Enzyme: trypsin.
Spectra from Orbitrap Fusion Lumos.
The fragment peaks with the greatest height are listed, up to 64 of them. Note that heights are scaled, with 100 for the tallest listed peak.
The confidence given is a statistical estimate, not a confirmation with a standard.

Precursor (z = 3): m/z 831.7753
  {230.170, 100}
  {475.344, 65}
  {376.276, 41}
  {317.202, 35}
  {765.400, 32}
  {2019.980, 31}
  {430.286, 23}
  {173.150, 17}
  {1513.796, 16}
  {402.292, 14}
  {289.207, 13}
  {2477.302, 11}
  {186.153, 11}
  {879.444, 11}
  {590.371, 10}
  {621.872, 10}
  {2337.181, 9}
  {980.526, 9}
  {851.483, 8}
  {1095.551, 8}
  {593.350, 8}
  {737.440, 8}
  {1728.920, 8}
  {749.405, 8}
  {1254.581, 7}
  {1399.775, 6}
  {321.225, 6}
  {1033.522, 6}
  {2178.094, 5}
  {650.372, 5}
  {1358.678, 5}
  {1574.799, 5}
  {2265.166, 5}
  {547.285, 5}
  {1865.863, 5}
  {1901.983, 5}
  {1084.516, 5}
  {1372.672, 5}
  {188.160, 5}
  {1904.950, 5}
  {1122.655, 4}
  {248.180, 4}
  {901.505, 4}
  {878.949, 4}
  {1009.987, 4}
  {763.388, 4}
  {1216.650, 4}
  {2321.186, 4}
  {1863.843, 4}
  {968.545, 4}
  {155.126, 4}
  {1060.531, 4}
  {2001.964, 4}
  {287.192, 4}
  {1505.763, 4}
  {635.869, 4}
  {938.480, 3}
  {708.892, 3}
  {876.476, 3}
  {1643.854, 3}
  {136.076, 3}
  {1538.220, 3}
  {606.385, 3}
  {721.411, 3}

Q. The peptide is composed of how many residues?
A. 15 residues.

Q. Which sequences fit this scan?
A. (tmt)-SIYGDK(tmt)FEDENFDVK(tmt) (confidence 99%)

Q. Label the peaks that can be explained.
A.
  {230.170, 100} cleaved tag
  {475.344, 65} y2+
  {376.276, 41} y1+
  {317.202, 35} b1+
  {765.400, 32} b5+
  {2019.980, 31} ?
  {430.286, 23} b2+
  {173.150, 17} ?
  {1513.796, 16} b9+
  {402.292, 14} a2+
  {289.207, 13} a1+
  {2477.302, 11} ?
  {186.153, 11} ?
  {879.444, 11} ?
  {590.371, 10} y3+
  {621.872, 10} ?
  {2337.181, 9} ?
  {980.526, 9} y6+
  {851.483, 8} y5+
  {1095.551, 8} y7+
  {593.350, 8} b3+
  {737.440, 8} y4+
  {1728.920, 8} y10+
  {749.405, 8} int. DK(tmt)FE
  {1254.581, 7} ?
  {1399.775, 6} ?
  {321.225, 6} ?
  {1033.522, 6} ?
  {2178.094, 5} ?
  {650.372, 5} b4+
  {1358.678, 5} ?
  {1574.799, 5} ?
  {2265.166, 5} ?
  {547.285, 5} ?
  {1865.863, 5} ?
  {1901.983, 5} ?
  {1084.516, 5} ?
  {1372.672, 5} ?
  {188.160, 5} ?
  {1904.950, 5} ?
  {1122.655, 4} b6+
  {248.180, 4} ?
  {901.505, 4} ?
  {878.949, 4} b11++
  {1009.987, 4} b13++
  {763.388, 4} ?
  {1216.650, 4} ?
  {2321.186, 4} ?
  {1863.843, 4} ?
  {968.545, 4} ?
  {155.126, 4} ?
  {1060.531, 4} ?
  {2001.964, 4} b13-NH3+
  {287.192, 4} ?
  {1505.763, 4} ?
  {635.869, 4} ?
  {938.480, 3} ?
  {708.892, 3} ?
  {876.476, 3} ?
  {1643.854, 3} ?
  {136.076, 3} imm. Y
  {1538.220, 3} ?
  {606.385, 3} ?
  {721.411, 3} ?

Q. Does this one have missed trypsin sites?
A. Yes: after K6 (1 in all).

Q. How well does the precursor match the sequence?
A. The mass error is -0.1 ppm, as the calculated m/z is 831.7754.